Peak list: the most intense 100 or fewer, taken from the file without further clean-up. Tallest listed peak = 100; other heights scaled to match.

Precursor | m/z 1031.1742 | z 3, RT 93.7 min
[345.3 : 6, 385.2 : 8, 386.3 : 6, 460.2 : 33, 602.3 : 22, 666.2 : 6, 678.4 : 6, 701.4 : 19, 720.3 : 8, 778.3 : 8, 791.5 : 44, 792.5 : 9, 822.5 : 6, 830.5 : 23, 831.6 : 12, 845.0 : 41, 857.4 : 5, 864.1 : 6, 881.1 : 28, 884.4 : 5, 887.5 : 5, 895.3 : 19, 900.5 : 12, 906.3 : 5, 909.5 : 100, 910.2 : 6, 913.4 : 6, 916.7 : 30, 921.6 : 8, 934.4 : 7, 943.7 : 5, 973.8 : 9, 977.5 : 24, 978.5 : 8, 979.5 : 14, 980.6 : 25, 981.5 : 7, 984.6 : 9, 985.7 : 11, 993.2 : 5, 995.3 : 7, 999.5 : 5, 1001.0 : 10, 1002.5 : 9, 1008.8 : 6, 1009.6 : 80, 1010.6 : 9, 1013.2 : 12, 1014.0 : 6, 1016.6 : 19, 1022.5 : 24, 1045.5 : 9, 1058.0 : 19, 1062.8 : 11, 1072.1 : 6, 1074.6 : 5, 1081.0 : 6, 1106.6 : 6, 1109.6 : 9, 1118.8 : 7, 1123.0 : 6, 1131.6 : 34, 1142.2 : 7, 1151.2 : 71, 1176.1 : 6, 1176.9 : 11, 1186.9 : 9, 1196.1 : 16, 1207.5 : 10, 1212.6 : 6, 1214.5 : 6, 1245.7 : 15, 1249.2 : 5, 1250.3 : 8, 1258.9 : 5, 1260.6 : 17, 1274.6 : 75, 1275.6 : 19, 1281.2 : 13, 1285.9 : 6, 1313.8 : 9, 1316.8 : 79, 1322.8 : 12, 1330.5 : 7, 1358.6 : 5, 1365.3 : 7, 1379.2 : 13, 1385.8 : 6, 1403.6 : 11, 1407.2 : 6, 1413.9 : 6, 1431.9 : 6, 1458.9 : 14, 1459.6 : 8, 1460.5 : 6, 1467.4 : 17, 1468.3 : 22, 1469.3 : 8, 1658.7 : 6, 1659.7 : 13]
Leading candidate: [+229.1629]-DDAAVETAEEAK[+229.1629]EPAEADITELC[+57.0215]R
Reliability: 99%
Formula: C123[13C]8H213N31[15N]2O50S
Theoretical neutral mass: 3090.5069 Da
Mass error: -2.0 ppm
Bond coverage: 20 of 23
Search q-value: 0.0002
Protein match: Biogenesis of lysosome-related organelles complex 1 subunit 2 (BLOC1S2, Q6QNY1)
Position in protein: 19-42
Organism: Homo sapiens
Residues whose order the peaks leave open: P14-A15, T20-E21
What each peak is:
| m/z | ion |
|---|---|
| 678.4 | y5 |
| 791.5 | y6 |
| 906.3 | y7 |
| 977.5 | y8 |
| 1106.6 | y9 |
| 1274.6 | y11 |
| 1403.6 | y12 |
| 881.1 | y13++ |
| 916.7 | y14++ |
| 1045.5 | y16++ |
| 1081.0 | y17++ |
| 1196.1 | y19++ |
| 1245.7 | y20++ |
| 1281.2 | y21++ |
| 1316.8 | y22++ |
| 345.3 | b1 |
| 460.2 | b2 |
| 602.3 | b4 |
| 701.4 | b5 |
| 830.5 | b6 |
| 1002.5 | b8 |
| 1260.6 | b10 |
| 845.0 | b12++ |
| 909.5 | b13++ |
| 1058.0 | b16++ |
| 1151.2 | b18++ |
| 1207.5 | b19++ |
| 1322.8 | b21++ |
| 1379.2 | b22++ |
| 1459.6 | b23++ |
| 1072.1 | y17-H2O++ |
| 1365.3 | y23-H2O++ |
| 913.4 | b7-H2O |
| 900.5 | b13-H2O++ |
| 1249.2 | b20-H2O++ |
| 984.6 | b15-H2O++ or b8-H2O |
| 1131.6 | y18++ or b9 |
| 1313.8 | b21-H2O++ or b11-H2O |
| 792.5 | y6 isotope |
| 831.6 | b6 isotope |
| 978.5 | y8 isotope |
| 1275.6 | y11 isotope |

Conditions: The sample was obtained from Homo sapiens. Proteins were cut into peptides with trypsin. The fragmentation method was CID, and the measurements were made on Orbitrap Fusion Lumos. The fragment scans are low resolution (about ±0.5 m/z).